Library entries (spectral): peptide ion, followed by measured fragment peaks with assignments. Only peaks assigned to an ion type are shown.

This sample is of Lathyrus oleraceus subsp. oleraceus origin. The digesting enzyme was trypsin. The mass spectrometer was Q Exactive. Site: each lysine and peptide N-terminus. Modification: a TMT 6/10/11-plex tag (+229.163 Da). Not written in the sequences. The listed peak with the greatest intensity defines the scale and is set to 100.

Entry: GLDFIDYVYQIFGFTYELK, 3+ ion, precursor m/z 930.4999
120.08 27 imm(F)
136.08 72 imm(Y)
205.10 4 FG internal
229.12 5 LD internal
230.17 31 intact tag
237.12 4 TY-CO internal
265.12 4 TY internal
292.13 9 YQ internal
376.28 30 y1
489.36 15 y2
515.30 30 b3
618.40 10 y3
634.38 4 a4
662.37 21 b4
775.46 8 b5
781.47 5 y4
882.51 9 y5
890.48 100 b6
1053.55 41 b7
1086.60 7 y7
1152.61 13 b8
Assignment confidence: 99%

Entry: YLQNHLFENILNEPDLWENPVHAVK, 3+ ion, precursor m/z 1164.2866
110.07 34 imm(H)
120.08 7 imm(F)
136.08 3 imm(Y)
159.09 5 imm(W)
209.10 6 HA internal
213.09 11 PD internal
226.08 4 EN-H2O internal
227.17 4 IL internal
230.17 44 intact tag
244.09 7 EN internal
300.17 4 LW internal
311.17 3 NPV internal
316.13 4 WE internal
326.17 5 PDL internal
342.22 7 y4++
357.18 5 ENI internal
365.24 6 a1
376.28 35 y1
391.16 7 FEN internal
393.23 11 b1
405.23 4 PVHA internal
434.73 4 b5-NH3++
475.34 27 y2
504.24 4 LFEN internal
506.32 9 b2
546.38 40 y3
606.38 5 a3
634.38 19 b3
683.44 38 y4
748.42 43 b4
857.49 51 a5
879.56 17 y6
885.48 100 b5
970.56 4 a6
998.56 52 b6
1145.63 17 b7
1274.67 25 b8
1388.71 62 b9
Assignment confidence: 99%

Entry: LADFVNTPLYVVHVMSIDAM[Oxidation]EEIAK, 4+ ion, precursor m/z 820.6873
110.07 24 imm(H)
120.08 12 imm(F)
136.08 20 imm(Y)
183.15 9 PL-CO internal
209.14 11 VH-CO internal
211.14 10 PL internal
230.17 40 intact tag
231.10 6 EE-CO internal
237.13 12 VH internal
241.08 5 EE-H2O internal
259.09 7 EE internal
277.08 7 M[Oxidation]E internal
336.20 9 VVH internal
343.25 8 b1
374.21 10 PLY internal
376.28 73 y1
414.29 7 b2
447.31 100 y2
529.32 55 b3
560.40 41 y3
676.39 43 b4
689.44 14 y4
709.40 7 PLYVVH internal
775.46 39 b5
818.48 11 y5
889.50 36 b6
972.53 24 b7-H2O
990.54 44 b7
1069.59 8 b8-H2O
1200.68 26 b9
1363.74 10 b10
1462.82 5 b11
1561.88 6 b12
1698.95 13 b13
1998.07 13 b16-H2O
Assignment confidence: 85%
Alternative assignments: LADFVNTPLYVVHVM[Oxidation]SIDAMEEIAK	10%

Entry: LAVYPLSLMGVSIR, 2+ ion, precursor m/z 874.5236
136.08 9 imm(Y)
173.13 7 LS-CO internal
175.12 25 y1
183.15 7 PL-CO internal
201.12 7 LS internal
211.14 7 PL internal
226.12 12 GVS-H2O internal
230.17 100 intact tag
244.13 5 GVS internal
280.17 11 PLS-H2O internal
288.20 5 y2
298.18 16 PLS internal
315.26 32 a1
343.25 59 b1
358.21 4 y3-NH3
375.24 5 y3
386.30 13 a2
389.18 4 SLMG internal
411.26 5 PLSL internal
414.29 92 b2
485.37 18 a3
513.36 63 b3
531.33 5 y5
648.43 10 a4
662.36 5 y6
676.42 46 b4
773.48 4 b5
775.45 6 y7
862.48 6 y8
886.56 7 b6
955.58 7 b7-H2O
973.59 11 b7
1072.62 50 y10
1235.68 28 y11
1334.75 17 y12
1405.79 33 y13
1748.04 21 p
Assignment confidence: 99%